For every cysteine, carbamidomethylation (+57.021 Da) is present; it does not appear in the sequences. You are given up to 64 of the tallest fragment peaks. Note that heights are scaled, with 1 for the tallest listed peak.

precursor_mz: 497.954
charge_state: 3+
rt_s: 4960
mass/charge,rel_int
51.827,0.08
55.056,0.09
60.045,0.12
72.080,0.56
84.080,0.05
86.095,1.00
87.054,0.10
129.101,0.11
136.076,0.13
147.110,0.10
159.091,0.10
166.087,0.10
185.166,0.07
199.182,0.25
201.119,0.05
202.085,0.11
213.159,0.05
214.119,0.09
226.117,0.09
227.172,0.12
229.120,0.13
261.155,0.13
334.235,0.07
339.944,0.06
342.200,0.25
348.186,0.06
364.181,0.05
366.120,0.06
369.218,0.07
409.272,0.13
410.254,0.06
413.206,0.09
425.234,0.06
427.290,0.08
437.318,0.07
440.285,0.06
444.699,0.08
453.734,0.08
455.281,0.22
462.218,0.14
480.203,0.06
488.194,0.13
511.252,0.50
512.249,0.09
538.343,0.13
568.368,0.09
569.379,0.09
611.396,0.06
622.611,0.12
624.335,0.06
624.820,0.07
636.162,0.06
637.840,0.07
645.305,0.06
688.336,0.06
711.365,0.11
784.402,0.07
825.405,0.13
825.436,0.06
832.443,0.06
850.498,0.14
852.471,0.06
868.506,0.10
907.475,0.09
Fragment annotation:
147.110 y1 +K
261.155 y2 +N
348.186 y3 +S
511.252 y4 +Y
624.335 y5 +L
711.365 y6 +S
825.405 y7 +N
413.206 y7²⁺
227.172 b2 +LL
342.200 b3 +D
455.281 b4 +L
568.368 b5 +I
868.506 b8 +VNS
129.101 y1-H2O
166.087 y3-NH3²⁺
453.734 y8-H2O²⁺
624.820 y11-NH3²⁺
850.498 b8-H2O
199.182 a2
427.290 a4
185.166 internal IV-CO
213.159 internal IV
214.119 internal VN
440.285 internal LIVN
60.045 imm S
72.080 imm V
84.080 imm K-NH3
86.095 imm L/I
87.054 imm N
136.076 imm Y
Call: LLDLIVNSLYSNK
Certainty: 99%
Mods: none
Theoretical neutral mass: 1490.8344 Da
Matched intensity: 64%
Protein: Heat shock protein 90 (L484_020019, W9SBQ7)
Location: 104-116
Observed mass: 1490.840 Da
Order not fixed by the main ion series: none

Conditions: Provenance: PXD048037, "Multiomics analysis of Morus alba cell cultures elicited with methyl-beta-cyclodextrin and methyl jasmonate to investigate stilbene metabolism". Biological source: Morus alba. The sample: material: suspension culture cells; extract: total protein, phenol extraction, tryptic digest; treatment: control (unelicited); time: 72 h. Enzymatic digestion was performed using trypsin. For these measurements the instrument was 6550 iFunnel Q-TOF LC/MS and fragmentation was done by CID.